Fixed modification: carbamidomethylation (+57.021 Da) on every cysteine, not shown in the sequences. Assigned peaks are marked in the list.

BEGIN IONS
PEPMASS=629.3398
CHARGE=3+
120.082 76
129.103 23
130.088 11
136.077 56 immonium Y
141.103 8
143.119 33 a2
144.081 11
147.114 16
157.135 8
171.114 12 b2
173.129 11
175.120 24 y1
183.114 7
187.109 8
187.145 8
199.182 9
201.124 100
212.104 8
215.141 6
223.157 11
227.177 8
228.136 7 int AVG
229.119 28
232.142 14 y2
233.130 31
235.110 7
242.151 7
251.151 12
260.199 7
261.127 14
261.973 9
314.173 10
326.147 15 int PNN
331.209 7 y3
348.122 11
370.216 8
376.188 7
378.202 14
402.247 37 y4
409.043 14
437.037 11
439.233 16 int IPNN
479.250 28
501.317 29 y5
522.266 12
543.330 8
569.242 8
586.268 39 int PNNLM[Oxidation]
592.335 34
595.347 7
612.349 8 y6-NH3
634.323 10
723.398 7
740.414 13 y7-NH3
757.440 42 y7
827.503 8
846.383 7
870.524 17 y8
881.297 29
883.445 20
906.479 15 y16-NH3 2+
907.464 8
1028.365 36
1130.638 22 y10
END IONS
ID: GIPNNLM[Oxidation]PYIQQVAVGR
Conf.: 0.99
Calculated monoisotopic mass: 1884.9880 Da | Error: +5.1 ppm | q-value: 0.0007 | Order not shown by the fragments: G1-I2, P3-M7, P8-Y9

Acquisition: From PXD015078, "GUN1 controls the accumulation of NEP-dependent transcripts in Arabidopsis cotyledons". Material from Arabidopsis thaliana was analysed. Soluble protein extracts from 6-day-old seedlings grown on plates with or without the plastid translation inhibitor lincomycin were analysed by DDA proteomics to find chloroplast transit peptide fragments. Wild type and gun1 mutants were compared; the runs here are wild type (Col-0) only. Soluble proteins from ground 6 DAS seedlings in HEPES buffer, short SDS-PAGE, in-gel trypsin digestion; nanoLC on a 40 cm C18 column, 60 min gradient, Q Exactive HF DDA (top 30). Experimental condition: strain: Col-0; genotype: wild type; material: seedlings (cotyledons); treatment: lincomycin; time: 6 days after sowing; extract: soluble protein fraction. Protease used: trypsin.